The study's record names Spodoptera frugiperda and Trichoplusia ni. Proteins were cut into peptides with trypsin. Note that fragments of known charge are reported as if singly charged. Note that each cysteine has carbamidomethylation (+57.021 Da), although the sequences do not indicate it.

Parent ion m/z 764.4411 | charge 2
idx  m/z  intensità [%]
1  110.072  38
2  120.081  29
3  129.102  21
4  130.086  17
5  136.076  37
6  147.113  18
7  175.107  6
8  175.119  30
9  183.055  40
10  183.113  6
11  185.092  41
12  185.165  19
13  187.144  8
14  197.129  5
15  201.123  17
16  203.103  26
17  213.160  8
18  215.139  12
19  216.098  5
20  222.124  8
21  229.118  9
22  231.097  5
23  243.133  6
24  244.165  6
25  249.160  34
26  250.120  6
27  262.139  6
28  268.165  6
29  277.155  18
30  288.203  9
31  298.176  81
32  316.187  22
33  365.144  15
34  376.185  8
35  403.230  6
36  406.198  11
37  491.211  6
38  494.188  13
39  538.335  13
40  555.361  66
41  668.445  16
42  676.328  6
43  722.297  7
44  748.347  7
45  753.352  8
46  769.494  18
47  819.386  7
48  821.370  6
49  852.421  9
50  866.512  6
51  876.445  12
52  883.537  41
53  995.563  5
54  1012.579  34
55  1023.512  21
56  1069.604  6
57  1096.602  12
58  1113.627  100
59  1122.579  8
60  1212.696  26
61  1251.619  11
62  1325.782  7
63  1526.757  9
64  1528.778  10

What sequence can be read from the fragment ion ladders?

Precursor: m/z 764.4411; charge: 2+; neutral mass: 1526.868 Da.

y ions read from the C-terminal end; the starting point is water plus a proton (19.018):
y1 175.119: +156.101 = R
y2 288.203: +113.084 = L/I
y(n) 555.361: +267.158 = a gap, left open
y(n) 668.445: +113.084 = L/I
y(n) 769.494: +101.049 = T
y(n) 883.537: +114.043 = N
y(n) 1012.579: +129.042 = E
y(n) 1113.627: +101.048 = T
y(n) 1212.696: +99.069 = V
y(n) 1325.782: +113.086 = L/I
Spacing between the final y ion and MH+: 202.09 = maybe A + M, or T + T; order not shown

b series, read from the N-terminus, beginning at a proton (1.007):
b2 203.103: +202.096 = maybe A + M, or T + T; order not shown
b3 316.187: +113.084 = L/I

What the steps support is (202.096 Da)LVTENTL(267.158 Da)LR; they leave the rest open. Leu and Ile weigh the same, so both are written L.

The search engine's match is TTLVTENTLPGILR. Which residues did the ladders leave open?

TT weighs 202.095, for the gap of 202.096.
PGI weighs 267.158, for the gap of 267.158.
Whole peptide: calculated 1526.867 Da, measured 1526.868.

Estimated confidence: confident, 99%
Matched peaks:
y1+: 175.119
y2+: 288.203
y5+: 555.361
y6+: 668.445
y7+: 769.494
y8+: 883.537
y9+: 1012.579
y10+: 1113.627
y11+: 1212.696
y12+: 1325.782
b2+: 203.103
b3+: 316.187
y5-NH3+: 538.335
y8-NH3+: 866.512
y10-NH3+: 1096.602
b2-H2O+: 185.092
b3-H2O+: 298.176
a2+: 175.107
int VT-H2O: 183.113
int LV-CO: 185.165
int TL-CO: 187.144
int TL-H2O: 197.129
int VT: 201.123
int LV: 213.160
int TL: 215.139
int NT: 216.098
int TE: 231.097
int LPG: 268.165